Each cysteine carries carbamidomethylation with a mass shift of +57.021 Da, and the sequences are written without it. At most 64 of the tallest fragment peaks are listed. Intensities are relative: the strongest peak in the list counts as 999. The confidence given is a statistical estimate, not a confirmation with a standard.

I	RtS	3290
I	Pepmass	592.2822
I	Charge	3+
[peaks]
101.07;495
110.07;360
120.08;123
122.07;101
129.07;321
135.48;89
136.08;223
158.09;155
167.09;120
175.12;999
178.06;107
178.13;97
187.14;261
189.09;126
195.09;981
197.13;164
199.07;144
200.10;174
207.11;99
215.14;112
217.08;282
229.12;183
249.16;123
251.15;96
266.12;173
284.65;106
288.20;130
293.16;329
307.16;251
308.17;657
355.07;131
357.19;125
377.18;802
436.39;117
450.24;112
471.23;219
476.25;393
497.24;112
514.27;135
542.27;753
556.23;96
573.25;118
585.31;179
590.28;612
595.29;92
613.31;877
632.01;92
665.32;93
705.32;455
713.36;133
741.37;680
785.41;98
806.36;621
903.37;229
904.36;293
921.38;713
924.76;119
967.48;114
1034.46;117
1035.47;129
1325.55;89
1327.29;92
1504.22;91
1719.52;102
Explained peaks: 101.07: imm Q, 110.07: imm H, 136.08: imm Y, 158.09: y(1)-NH3+, 167.09: a(2)+, 175.12: y(1)+, 189.09: int(DT-CO), 195.09: b(2)+, 199.07: int(DT-H2O), 200.10: int(AQ), 217.08: int(DT), 229.12: int(ID), 251.15: int(HL), 307.16: b(6)++, 308.17: b(3)+, 377.18: y(3)+, 471.23: b(4)+, 476.25: y(4)+, 542.27: b(5)+, 573.25: y(5)-NH3+, 590.28: y(5)+, 595.29: b(6)-H2O+, 613.31: b(6)+, 705.32: y(6)+, 741.37: b(7)+, 806.36: y(7)+, 903.37: y(8)-H2O+, 904.36: y(8)-NH3+, 921.38: y(8)+, 1034.46: y(9)+
Proposed sequence: GHLYAAQIDTDNVSDR, confident, 99%
Mods: none
Monoisotopic mass: 1773.8282 Da
Intensity explained: 73%
Observed mass: 1773.825 Da

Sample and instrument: The proteins had been digested by trypsin. Run on Q Exactive, fragmented with HCD.